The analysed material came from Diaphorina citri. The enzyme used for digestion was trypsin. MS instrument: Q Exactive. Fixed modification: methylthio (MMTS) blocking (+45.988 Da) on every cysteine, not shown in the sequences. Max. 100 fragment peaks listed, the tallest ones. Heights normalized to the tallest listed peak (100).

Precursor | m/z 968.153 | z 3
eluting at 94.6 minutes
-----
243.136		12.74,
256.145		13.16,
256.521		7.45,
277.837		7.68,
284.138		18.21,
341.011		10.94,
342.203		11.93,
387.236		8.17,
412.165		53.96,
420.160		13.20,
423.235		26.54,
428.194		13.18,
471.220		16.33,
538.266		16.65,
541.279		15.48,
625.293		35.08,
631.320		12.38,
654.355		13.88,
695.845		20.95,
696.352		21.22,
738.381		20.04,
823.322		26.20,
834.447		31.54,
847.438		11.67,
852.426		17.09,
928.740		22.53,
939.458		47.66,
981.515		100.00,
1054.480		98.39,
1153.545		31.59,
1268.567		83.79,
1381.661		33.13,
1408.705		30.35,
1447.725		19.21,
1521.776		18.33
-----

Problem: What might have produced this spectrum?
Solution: DAQGVIHLFPWSGLLDVDSNLSDTFR (prob. 99%)

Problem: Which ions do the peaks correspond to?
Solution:
* 423.235 = y3
* 538.266 = y4
* 625.293 = y5
* 738.381 = y6
* 852.426 = y7
* 939.458 = y8
* 1054.480 = y9
* 1153.545 = y10
* 1268.567 = y11
* 1381.661 = y12
* 471.220 = b5
* 834.447 = b8
* 981.515 = b9
* 1408.705 = b13
* 1521.776 = b14
* 695.845 = b13-H2O++
* 696.352 = b13-NH3++
* 256.145 = internal PW-CO
* 284.138 = internal PW
* 342.203 = internal LLD
* 428.194 = internal PWSG
* 541.279 = internal PWSGL